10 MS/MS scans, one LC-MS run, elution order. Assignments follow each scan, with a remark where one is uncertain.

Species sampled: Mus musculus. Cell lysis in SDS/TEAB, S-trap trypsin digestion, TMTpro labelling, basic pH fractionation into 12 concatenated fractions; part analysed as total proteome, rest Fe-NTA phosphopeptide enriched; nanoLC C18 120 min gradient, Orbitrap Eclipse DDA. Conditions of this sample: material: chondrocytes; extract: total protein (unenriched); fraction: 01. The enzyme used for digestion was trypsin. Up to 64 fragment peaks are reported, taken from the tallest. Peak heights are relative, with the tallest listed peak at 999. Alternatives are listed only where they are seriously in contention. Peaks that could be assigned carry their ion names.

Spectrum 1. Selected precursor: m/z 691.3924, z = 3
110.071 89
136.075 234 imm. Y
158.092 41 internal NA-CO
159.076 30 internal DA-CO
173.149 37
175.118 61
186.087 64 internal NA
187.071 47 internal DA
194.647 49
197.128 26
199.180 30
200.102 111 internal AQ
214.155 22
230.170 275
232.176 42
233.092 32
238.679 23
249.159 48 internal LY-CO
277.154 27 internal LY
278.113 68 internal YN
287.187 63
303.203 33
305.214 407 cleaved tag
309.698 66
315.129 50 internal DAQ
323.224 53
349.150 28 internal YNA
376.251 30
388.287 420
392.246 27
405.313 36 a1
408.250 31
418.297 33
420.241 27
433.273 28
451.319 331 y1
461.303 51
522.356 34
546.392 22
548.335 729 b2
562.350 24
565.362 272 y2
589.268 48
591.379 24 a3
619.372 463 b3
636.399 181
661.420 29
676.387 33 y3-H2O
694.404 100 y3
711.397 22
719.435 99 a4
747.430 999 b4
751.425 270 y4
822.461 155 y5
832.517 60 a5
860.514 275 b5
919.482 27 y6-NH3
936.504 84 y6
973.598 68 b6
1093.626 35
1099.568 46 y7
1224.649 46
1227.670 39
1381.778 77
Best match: K(tmtpro)DAQILYNAGENK(tmtpro) (99%)
Protein match: Annexin A3 (Anxa3, O35639); Measured neutral mass: 2071.155 Da; Order taken from the database: K1-D2

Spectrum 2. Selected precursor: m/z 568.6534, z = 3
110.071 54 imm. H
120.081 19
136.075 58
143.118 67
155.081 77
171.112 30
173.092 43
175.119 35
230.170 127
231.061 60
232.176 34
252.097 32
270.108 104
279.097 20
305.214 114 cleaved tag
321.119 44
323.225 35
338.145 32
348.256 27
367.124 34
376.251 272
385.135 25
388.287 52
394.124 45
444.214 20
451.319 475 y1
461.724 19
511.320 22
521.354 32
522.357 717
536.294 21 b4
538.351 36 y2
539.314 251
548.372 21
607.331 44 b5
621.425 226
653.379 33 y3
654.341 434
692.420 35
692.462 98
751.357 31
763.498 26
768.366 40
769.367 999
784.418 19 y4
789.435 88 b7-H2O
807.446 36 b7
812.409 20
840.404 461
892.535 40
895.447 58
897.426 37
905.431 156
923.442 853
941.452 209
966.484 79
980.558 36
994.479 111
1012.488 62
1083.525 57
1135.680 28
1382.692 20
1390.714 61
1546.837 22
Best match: HRLEAISIMDSK(tmtpro) (90%)
Protein match: Valine--tRNA ligase (Vars1, Q9Z1Q9); Measured neutral mass: 1702.938 Da; Order taken from the database: H1-E4, I6-S7

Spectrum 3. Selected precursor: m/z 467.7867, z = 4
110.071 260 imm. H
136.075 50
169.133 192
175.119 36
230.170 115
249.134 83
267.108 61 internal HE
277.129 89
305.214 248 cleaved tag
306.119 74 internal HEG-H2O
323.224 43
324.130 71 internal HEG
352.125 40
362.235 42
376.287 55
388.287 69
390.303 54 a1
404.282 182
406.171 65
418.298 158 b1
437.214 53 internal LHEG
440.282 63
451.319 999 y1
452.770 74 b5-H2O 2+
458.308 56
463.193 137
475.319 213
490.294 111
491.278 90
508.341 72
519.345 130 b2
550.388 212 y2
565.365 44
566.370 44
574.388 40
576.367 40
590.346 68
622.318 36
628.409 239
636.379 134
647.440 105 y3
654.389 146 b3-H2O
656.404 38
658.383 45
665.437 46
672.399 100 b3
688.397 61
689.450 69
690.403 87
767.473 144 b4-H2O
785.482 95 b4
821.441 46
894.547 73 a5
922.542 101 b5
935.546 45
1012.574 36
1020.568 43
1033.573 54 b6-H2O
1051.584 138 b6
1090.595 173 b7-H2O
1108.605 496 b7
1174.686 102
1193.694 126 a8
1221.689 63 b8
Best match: (tmtpro)-LTH(ox)LHEGLPVK(tmtpro) (75%) or another sequence or form (25%)
Measured neutral mass: 1867.118 Da

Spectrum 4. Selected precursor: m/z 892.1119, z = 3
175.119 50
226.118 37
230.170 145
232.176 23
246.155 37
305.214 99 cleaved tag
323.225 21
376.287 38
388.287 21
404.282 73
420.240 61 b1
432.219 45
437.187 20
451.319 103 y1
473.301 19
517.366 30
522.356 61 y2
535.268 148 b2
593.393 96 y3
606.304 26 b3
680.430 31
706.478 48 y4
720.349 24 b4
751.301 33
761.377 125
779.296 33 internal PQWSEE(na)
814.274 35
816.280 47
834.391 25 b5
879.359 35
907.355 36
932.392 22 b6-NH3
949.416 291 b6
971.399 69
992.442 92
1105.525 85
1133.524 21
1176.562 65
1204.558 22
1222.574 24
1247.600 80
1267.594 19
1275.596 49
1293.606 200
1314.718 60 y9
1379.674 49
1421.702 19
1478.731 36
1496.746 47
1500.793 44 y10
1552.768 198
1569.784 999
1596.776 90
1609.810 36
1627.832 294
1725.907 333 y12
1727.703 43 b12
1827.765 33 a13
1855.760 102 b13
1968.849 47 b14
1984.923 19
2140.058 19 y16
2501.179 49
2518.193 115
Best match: (tmtpro)-DDANNDPQWSEEQLIAAK(tmtpro) with a sodium ion in place of a proton (+21.982 Da); the site is not settled (90%)
Protein match: Bifunctional phosphoribosylaminoimidazole carboxylase/phosphoribosylaminoimidazole succinocarboxamide synthetase (Paics, Q9DCL9); Measured neutral mass: 2673.314 Da

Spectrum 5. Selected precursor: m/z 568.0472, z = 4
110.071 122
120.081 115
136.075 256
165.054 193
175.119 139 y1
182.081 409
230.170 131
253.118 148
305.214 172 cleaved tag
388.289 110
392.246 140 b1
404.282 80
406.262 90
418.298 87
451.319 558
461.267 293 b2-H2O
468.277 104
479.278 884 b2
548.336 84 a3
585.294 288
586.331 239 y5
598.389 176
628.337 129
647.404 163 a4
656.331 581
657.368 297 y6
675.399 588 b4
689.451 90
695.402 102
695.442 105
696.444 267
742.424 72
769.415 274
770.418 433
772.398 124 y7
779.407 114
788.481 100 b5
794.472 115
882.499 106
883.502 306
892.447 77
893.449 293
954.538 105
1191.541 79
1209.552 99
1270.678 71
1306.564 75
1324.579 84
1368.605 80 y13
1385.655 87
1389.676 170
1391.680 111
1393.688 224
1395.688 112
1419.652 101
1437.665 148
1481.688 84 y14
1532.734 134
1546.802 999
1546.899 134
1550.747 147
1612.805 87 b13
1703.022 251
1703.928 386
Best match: (tmtpro)-SSPVIIDASTAIDAPSNLR, carrying a calcium ion in place of two protons (+37.947 Da) at an undetermined site (90%)
Protein match: Fibronectin (Fn1, P11276); Measured neutral mass: 2268.160 Da

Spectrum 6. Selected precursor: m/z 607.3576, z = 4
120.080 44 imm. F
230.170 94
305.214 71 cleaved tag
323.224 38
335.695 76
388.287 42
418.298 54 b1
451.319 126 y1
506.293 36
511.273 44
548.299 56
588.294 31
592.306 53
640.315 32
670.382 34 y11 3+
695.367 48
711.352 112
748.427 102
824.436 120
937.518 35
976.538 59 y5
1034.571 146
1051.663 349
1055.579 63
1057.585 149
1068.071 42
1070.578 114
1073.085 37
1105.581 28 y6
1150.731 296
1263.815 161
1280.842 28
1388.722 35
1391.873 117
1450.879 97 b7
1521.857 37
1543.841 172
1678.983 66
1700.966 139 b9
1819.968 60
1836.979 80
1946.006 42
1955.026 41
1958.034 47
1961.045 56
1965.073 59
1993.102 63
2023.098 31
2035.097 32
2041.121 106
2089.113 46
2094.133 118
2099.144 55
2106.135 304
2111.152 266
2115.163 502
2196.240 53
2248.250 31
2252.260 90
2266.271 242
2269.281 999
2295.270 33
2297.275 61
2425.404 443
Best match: (tmtpro)-LQTLK(tmtpro)EELDFQK(tmtpro), carrying a sodium ion in place of a proton (+21.982 Da) at an undetermined site (40%) or another sequence or form (60%)
Measured neutral mass: 2425.401 Da

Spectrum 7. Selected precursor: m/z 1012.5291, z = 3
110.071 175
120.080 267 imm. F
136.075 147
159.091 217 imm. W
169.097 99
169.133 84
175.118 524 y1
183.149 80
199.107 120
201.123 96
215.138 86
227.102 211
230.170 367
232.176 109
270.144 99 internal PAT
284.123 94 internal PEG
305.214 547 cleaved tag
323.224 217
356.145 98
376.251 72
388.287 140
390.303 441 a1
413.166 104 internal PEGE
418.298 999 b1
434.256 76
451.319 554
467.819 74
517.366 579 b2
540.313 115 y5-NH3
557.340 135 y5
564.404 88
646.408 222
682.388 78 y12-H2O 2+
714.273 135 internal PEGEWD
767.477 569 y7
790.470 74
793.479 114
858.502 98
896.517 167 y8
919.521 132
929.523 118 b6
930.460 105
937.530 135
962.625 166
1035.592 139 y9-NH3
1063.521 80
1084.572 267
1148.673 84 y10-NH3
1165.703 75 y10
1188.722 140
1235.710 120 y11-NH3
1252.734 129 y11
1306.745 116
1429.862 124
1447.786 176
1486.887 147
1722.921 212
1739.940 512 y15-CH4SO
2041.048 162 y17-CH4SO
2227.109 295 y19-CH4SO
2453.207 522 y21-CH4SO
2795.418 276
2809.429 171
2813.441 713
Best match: (tmtpro)-IVPEGEWDQFM(ox)ESLREPLPATLR at M+2 (60%) or (tmtpro)-IVPEGEW(ox)DQFMESLREPLPATLR at M+2 (25%)
The peaks do not settle the modification site.
Protein match: RNA cytosine C(5)-methyltransferase NSUN2 (Nsun2, Q1HFZ0); Measured neutral mass: 3034.565 Da (M+2 peak)

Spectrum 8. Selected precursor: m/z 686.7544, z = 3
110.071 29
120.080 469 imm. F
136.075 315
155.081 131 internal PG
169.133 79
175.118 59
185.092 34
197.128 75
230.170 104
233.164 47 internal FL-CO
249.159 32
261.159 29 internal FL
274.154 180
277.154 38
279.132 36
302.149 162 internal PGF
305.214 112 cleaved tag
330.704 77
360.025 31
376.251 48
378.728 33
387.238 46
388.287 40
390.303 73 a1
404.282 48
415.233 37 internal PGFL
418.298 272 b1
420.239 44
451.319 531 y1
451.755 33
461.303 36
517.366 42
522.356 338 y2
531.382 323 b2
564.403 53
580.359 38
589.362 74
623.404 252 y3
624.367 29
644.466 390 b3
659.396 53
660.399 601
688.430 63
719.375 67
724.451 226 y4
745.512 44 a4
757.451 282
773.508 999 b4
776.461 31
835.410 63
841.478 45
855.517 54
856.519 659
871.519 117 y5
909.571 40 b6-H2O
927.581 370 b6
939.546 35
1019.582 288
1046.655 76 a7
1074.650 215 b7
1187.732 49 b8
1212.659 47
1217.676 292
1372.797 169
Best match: (tmtpro)-ILIEPGFLFTTAK(tmtpro) (99%)
Protein match: Microtubule cross-linking factor 2 (Mtcl2, E1U8D0); Measured neutral mass: 2057.241 Da; Order taken from the database: P5-G6

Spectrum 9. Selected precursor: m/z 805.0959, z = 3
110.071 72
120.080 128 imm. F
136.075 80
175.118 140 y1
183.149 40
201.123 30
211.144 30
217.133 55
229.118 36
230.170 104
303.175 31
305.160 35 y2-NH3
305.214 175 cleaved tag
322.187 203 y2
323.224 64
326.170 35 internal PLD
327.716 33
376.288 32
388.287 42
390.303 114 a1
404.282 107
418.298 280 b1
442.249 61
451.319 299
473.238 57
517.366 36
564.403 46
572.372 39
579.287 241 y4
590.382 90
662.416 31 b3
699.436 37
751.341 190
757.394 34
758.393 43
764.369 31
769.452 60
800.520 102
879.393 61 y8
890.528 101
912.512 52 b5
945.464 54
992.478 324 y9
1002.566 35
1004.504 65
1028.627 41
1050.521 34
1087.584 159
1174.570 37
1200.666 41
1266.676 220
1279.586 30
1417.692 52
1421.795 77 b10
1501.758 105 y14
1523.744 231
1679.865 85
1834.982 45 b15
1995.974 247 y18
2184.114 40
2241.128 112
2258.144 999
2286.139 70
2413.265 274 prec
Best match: (tmtpro)-LPFLDIAPLDIGGADQEFR plus a sodium ion in place of a proton (+21.982 Da), site not determined (40%) or another sequence or form (60%)
Measured neutral mass: 2412.266 Da

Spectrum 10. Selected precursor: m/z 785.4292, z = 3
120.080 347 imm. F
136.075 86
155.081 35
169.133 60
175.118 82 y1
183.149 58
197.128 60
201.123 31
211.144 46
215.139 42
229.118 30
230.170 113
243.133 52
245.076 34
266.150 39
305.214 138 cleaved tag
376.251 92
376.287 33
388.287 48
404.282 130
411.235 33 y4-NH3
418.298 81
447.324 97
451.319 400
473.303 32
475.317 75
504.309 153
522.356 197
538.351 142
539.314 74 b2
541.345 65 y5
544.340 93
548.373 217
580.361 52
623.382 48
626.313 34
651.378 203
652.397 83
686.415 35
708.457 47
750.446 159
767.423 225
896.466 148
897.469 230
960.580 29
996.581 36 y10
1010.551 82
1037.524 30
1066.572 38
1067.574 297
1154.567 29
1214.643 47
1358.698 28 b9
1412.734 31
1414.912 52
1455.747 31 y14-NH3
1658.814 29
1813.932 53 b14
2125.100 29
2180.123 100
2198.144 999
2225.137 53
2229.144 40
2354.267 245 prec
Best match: (tmtpro)-FSMVLPEVEAALAEIPGVR and a sodium ion in place of a proton (+21.982 Da), position not fixed by the fragments (35%) or another sequence or form (65%)
Measured neutral mass: 2353.266 Da